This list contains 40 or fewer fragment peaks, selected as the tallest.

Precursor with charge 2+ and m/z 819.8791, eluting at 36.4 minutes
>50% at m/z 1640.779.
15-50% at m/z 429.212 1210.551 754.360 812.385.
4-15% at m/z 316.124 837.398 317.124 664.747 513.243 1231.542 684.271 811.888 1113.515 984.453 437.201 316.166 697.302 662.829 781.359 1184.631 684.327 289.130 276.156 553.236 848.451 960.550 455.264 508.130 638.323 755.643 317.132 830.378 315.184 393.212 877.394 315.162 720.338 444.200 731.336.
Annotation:
y(9)	837.40
y(10)	984.45
y(11)	1113.52
y(12)	1210.55
b(3)	316.12
b(4)	429.21
y(15)-NH3 2+	754.36
Interpretation: NSNLPEFGDSVSSASK
Confidence in the match: 90%
Modifications: none
Calculated monoisotopic mass: 1637.7533 Da
Share of listed intensity explained: 26%
Backbone bonds with an ion: 5 of 15
Precursor neutral mass: 1637.744 Da
Residues the ladder does not order: N1-N3, G8-K16

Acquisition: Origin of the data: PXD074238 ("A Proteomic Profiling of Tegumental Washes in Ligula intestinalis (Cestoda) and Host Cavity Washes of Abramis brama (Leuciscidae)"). Conditions of this sample: extract: PBS wash with protease inhibitors. Digestion enzyme: trypsin. Data acquired on timsTOF Pro.